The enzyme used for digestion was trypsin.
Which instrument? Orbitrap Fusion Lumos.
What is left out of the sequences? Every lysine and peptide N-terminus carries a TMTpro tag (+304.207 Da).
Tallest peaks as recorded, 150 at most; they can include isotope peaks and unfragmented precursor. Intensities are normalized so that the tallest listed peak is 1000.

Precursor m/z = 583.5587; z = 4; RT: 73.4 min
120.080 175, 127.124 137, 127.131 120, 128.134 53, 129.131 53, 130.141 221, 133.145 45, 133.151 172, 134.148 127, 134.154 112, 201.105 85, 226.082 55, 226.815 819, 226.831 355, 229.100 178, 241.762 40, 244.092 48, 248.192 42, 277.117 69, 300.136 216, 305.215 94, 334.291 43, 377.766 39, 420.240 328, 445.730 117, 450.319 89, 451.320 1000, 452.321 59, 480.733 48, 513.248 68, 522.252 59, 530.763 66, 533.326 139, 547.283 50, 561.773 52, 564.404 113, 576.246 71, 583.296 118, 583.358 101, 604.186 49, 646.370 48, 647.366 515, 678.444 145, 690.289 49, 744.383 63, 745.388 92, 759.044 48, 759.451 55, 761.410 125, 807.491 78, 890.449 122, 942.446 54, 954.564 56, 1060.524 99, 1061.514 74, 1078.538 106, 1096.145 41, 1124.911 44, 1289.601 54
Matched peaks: 451.320 = y1 +K, 564.404 = y2 +I, 678.444 = y3 +N, 807.491 = y4 +E, 954.564 = y5 +F, 420.240 = b1 +D, 533.326 = b2 +L, 647.366 = b3 +N, 761.410 = b4 +N, 890.449 = b5 +E, 1078.538 = b7 +ST, 744.383 = b4-NH3, 1060.524 = b7-H2O, 1061.514 = b7-NH3, 1289.601 = b9-NH3, 201.105 = internal-PM-CO, 226.082 = internal-NE-H2O, 229.100 = internal-PM, 244.092 = internal-NE, 277.117 = internal-FE, 300.136 = internal-PMA, 576.246 = internal-PMAFE, 690.289 = internal-PMAFEN, 120.080 = imm F, 305.215 = whole tag, 127.124 = tag reporter, 127.131 = tag reporter, 128.134 = tag reporter, 129.131 = tag reporter, 130.141 = tag reporter, 133.145 = tag reporter, 133.151 = tag reporter, 134.148 = tag reporter, 134.154 = tag reporter, 452.321 = y1 M+1
Likeliest peptide: DLNNESTPMAFENIK
Conf.: 99%
Molecular formula: C89[13C]14H165N21[15N]4O33S
Calculated mass: 2330.2073 Da
Precursor mass error: -0.7 ppm
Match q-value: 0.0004
Measured neutral mass: 2330.206 Da